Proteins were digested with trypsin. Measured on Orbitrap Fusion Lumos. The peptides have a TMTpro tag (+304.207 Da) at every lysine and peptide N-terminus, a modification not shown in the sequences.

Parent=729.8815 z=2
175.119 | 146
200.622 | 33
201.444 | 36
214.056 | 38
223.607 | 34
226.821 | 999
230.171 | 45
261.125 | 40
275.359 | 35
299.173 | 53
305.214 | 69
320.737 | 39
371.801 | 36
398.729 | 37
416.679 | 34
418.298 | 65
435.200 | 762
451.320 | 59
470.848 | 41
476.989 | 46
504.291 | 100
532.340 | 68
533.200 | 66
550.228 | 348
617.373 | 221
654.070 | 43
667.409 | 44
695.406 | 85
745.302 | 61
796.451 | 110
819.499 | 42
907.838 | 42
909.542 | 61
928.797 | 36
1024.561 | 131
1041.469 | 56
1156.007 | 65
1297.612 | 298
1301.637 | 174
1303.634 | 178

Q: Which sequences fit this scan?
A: LNYTIN[Deamidated]MER
Confidence: high

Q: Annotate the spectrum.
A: y(3) at 435.200, y(4) at 550.228, y(1) at 175.119, b(6) at 1024.561, b(4) at 796.451, b(3) at 695.406, intact tag at 305.214, b(2) at 532.340, y(4)-NH3 at 533.200, b(1) at 418.298, b(5) at 909.542, y(8) at 1041.469, a(3) at 667.409